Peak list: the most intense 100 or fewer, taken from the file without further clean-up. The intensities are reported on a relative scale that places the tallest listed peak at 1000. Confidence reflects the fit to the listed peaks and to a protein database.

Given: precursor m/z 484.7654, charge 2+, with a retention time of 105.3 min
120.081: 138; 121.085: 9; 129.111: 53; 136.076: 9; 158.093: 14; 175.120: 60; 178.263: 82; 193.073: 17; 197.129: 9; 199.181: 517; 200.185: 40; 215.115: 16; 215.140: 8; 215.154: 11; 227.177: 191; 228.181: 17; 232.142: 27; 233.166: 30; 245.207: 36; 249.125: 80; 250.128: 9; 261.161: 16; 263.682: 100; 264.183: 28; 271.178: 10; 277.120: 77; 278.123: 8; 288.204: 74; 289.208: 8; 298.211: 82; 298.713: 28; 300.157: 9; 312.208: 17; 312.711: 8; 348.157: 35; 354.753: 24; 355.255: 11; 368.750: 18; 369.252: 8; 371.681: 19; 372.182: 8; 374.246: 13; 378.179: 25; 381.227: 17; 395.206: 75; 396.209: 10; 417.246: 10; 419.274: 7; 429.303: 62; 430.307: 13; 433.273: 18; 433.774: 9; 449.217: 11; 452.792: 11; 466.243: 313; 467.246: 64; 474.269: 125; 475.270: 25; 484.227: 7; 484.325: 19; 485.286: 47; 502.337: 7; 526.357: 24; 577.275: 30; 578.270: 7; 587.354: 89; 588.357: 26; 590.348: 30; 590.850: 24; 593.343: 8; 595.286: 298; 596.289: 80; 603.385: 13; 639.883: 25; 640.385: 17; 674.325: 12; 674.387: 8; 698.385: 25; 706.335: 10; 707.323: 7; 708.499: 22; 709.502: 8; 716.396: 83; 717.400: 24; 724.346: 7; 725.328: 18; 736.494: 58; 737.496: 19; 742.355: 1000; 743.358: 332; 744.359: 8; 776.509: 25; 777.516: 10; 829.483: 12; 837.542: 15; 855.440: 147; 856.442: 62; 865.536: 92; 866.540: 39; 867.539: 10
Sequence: LLFEAYGR - very strong
PTMs: none
Monoisotopic mass: 967.5127 Da
Precursor error: +3.6 ppm
Matched intensity: 68%
Backbone bonds with an ion: 7 of 7
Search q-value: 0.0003
Source protein: Threonine synthase (thrC, Q2KBJ6)
Location: 322-329
Precursor neutral mass: 967.516 Da
Order taken from the database: none
Fragment annotation: 120.081 F immonium | 121.085 F immonium 13C | 136.076 Y immonium | 158.093 y(1)-NH3 | 175.120 y(1) | 199.181 a(2) | 200.185 a(2) 13C | 215.115 y(2)-NH3 | 227.177 b(2) | 228.181 b(2) 13C | 232.142 y(2) | 233.166 int. LF-CO | 249.125 int. FE-CO | 250.128 int. FE-CO 13C | 261.161 int. LF | 277.120 int. FE | 278.123 int. FE 13C | 348.157 int. FEA | 371.681 y(6)(2+) | 372.182 y(6)(2+) 13C | 374.246 b(3) | 378.179 y(3)-NH3 | 395.206 y(3) | 396.209 y(3) 13C | 449.217 y(4)-NH3 | 466.243 y(4) | 467.246 y(4) 13C | 577.275 y(5)-H2O | 595.286 y(5) | 596.289 y(5) 13C | 724.346 y(6)-H2O | 725.328 y(6)-NH3 | 742.355 y(6) | 743.358 y(6) 13C | 744.359 y(6) 13C2 | 855.440 y(7) | 856.442 y(7) 13C

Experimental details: Sample source (organism): Rhizobium etli CFN 42. Cells lysed in urea/CHAPS, reduced, alkylated with IAA, ethanol-precipitated, lysines chemically acetylated, trypsin-digested, SDC removed; nano-LC-MS/MS on Orbitrap, MaxQuant label-free identification. Protease for the digest: trypsin. These are HCD spectra acquired on LTQ.